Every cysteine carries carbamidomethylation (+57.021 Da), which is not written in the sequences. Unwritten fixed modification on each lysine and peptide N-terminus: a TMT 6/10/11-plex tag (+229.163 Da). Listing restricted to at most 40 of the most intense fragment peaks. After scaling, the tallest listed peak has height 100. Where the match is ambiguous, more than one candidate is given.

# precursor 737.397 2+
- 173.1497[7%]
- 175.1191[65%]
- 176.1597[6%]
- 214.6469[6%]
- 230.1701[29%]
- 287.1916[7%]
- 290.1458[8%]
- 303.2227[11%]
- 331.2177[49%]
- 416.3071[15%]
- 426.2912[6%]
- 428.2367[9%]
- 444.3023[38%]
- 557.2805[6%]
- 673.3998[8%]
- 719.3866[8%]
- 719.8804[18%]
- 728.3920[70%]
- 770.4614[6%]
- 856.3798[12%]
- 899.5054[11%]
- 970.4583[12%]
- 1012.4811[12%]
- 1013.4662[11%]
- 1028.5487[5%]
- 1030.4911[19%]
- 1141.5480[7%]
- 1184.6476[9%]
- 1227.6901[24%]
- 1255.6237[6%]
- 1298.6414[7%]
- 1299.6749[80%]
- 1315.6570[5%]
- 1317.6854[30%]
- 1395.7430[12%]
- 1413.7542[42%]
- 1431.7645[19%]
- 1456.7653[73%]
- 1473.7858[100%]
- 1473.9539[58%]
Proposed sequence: TLPASAEERDR (confidence 0.99)
Modified residues: only the fixed ones
Elemental formula: C58[13C]4H105N18[15N]O22
Bond coverage: 7 of 10
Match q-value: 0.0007
From protein: Protein FAM83H (FAM83H, Q6ZRV2)
Location: 1108-1118
Protein's organism: Homo sapiens
Measured neutral mass: 1472.779 Da
Order not fixed by the main ion series: P3-A6
Explained peaks: 175.1191 (y1) | 290.1458 (y2) | 1030.4911 (y9) | 331.2177 (b1) | 444.3023 (b2) | 770.4614 (b6) | 899.5054 (b7) | 1028.5487 (b8) | 1184.6476 (b9) | 1299.6749 (b10) | 428.2367 (y3-H2O) | 557.2805 (y4-H2O) | 1012.4811 (y9-H2O) | 1013.4662 (y9-NH3) | 426.2912 (b2-H2O) | 303.2227 (a1) | 416.3071 (a2) | 728.3920 (precursor-H2O 2+) | 1473.7858 (precursor) | 230.1701 (cleaved tag)

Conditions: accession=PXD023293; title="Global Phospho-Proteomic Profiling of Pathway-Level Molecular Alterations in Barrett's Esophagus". The sample is from Homo sapiens. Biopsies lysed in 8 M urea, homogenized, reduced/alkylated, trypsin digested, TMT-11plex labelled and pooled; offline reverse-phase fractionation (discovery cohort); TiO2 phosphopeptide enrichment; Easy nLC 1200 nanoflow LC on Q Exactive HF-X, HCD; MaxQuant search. Sample details: material: esophageal biopsy; multiplexed: Barrett's esophagus, paired adjacent normal and non-Barrett's control biopsies. Protease for the digest: trypsin. The experiment used Q Exactive HF-X as its mass spectrometer. Charge deconvolution was applied to those fragments whose charge was readable.